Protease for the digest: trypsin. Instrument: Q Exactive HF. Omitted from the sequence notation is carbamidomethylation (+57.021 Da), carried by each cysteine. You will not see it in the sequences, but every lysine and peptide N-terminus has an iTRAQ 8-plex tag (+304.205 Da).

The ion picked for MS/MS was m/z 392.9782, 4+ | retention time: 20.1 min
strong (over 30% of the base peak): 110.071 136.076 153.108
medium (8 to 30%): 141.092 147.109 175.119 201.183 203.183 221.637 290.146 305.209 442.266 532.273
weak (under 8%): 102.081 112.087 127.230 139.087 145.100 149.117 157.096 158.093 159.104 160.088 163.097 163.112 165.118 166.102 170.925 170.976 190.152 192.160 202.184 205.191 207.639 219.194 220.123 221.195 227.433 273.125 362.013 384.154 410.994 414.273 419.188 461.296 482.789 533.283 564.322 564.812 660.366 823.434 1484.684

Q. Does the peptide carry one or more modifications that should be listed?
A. No, none to report.

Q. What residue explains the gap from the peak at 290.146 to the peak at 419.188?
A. The gap amounts to 129.042; the matching residue is glutamate (E) at residue mass 129.043.

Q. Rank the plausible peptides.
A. HYKIEDR 0.99

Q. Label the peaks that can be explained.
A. y1 175.119; y2 290.146; y3 419.188; y4 532.273; y5++ 482.789; y6++ 564.322; b1 442.266; b1++ 221.637; y1-NH3 158.093; a1 414.273; imm. H 110.071; imm. R-NH3 112.087; imm. Y 136.076

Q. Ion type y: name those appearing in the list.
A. y1, y2, y3, y4, y5 and y6.